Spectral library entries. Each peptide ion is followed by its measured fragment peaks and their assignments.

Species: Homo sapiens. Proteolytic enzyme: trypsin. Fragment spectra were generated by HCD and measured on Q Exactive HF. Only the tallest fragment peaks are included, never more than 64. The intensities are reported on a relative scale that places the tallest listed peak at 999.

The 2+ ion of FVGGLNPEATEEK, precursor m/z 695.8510
120.081=856 F immonium
129.102=191 y_1-H2O
130.087=78 y_1-NH3
136.076=182
147.113=129 y_1
169.097=51
175.119=216
201.123=113
215.139=50
216.098=87
219.149=999 a_2
226.155=103
227.102=49 internal PE
228.134=156 internal LN
229.118=115
244.165=66
247.108=122
247.144=248 b_2
258.144=63 y_2-H2O
265.118=106
275.101=60
276.157=59 y_2
288.203=51
298.141=57 internal PEA
299.207=50
304.165=66 b_3
322.188=142
338.182=83
342.177=70 internal GGLN
357.250=109
358.163=65
361.185=57 b_4
375.203=51
387.188=57 y_3-H2O
402.194=55 y_7 2+
446.275=87
506.246=139 y_4
510.204=128
528.218=136
531.296=63
543.294=84
567.294=52
577.283=164 y_5
596.319=82
656.342=56
657.264=62
667.392=198
677.385=93
678.304=58
706.329=50 y_6
741.384=58
785.370=61 y_7-H2O
803.378=705 y_7
829.959=50
831.497=203
839.451=83
891.533=53
896.363=53
897.372=53
917.420=219 y_8
931.511=53
967.418=49
1087.528=72 y_10
1144.549=625 y_11
Confidence: 0.99